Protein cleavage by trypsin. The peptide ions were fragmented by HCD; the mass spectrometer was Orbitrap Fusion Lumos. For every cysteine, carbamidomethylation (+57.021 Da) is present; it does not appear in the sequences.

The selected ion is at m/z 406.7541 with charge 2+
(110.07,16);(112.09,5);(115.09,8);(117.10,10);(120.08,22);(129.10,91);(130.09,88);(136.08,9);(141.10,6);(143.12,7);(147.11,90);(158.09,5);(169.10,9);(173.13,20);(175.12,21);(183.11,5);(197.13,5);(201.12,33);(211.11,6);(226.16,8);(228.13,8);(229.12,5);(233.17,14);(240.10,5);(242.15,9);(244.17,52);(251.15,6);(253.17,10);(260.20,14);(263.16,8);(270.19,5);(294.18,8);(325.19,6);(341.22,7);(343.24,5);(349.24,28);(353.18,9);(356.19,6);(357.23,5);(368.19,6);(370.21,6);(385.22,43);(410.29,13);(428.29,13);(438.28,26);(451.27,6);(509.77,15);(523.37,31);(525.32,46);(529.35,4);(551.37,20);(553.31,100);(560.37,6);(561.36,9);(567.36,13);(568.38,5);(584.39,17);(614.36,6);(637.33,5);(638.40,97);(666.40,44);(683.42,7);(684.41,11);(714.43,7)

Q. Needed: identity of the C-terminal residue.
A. Lysine, symbol K.

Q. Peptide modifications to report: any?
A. None.

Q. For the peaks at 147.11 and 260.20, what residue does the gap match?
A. Delta = 113.09; match: leucine or isoleucine (L/I) (residue mass 113.08).

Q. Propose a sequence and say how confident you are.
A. DLRPALK - 99%

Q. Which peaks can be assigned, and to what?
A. 112.09 -> imm R-NH3; 129.10 -> y1-H2O; 130.09 -> y1-NH3; 141.10 -> int. PA-CO; 147.11 -> y1; 169.10 -> int. PA; 201.12 -> a2; 211.11 -> b2-H2O; 229.12 -> b2; 260.20 -> y2; 270.19 -> int. LR; 325.19 -> b6-NH3++; 349.24 -> y6++; 357.23 -> a3; 368.19 -> b3-NH3; 385.22 -> b3; 428.29 -> y4; 438.28 -> int. LRPA; 525.32 -> a5; 553.31 -> b5; 567.36 -> y5-NH3; 584.39 -> y5; 638.40 -> a6; 666.40 -> b6

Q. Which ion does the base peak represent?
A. Peak m/z 553.31 -> b5: the first 5 residues (DLRPA), charge 1+.

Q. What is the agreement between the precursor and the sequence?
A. Referenced to the computed m/z of 406.7531, the error is +2.5 ppm.

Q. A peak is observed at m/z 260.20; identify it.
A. You are looking at y2 at m/z 260.20, which corresponds to the last 2 residues (LK), charge 1+.

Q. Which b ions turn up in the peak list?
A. b2, b3, b5 and b6.